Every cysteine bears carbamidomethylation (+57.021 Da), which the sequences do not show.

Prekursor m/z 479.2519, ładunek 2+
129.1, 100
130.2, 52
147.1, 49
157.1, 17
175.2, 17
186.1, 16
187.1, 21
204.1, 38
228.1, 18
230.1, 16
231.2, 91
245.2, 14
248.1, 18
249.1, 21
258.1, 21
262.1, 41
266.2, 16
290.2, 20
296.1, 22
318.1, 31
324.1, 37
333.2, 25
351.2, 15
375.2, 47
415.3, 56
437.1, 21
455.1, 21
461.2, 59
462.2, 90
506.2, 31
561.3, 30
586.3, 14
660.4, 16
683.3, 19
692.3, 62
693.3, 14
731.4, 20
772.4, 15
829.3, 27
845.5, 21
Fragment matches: y1-H2O at 129.1; y5 at 692.3; y6++ at 415.3; y1 at 147.1; y3 at 375.2; y2 at 262.1; y4 at 506.2; y6 at 829.3; b2-NH3 at 249.1; b2-H2O at 248.1; b2 at 266.2; y5 iso1 at 693.3
Sequence: KHWMLDK
Probability correct: 0.99
Elemental formula: C44H68N12O10S
Monoisotopic mass: 956.4902 Da
Error: -1.0 ppm
Backbone bonds with an ion: 6 of 6
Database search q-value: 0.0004
Neutral mass: 956.489 Da
Cleavage: one end was not made by the enzyme
Residues the ladder does not order: none

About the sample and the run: The sample was prepared from Homo sapiens. Sample conditions: run type: fraction series; strain: HCCLM3; material: cultured cells; health: hepatocellular carcinoma; medium: DMEM with 10% fetal bovine serum; extract: whole-cell lysate tryptic peptides, high-pH reversed-phase fractionated; fraction: 4. Cleavage enzyme: trypsin. Instrument: Q Exactive HF (fragmentation by HCD). Fragments were measured at unit resolution, so match them within 0.5 m/z.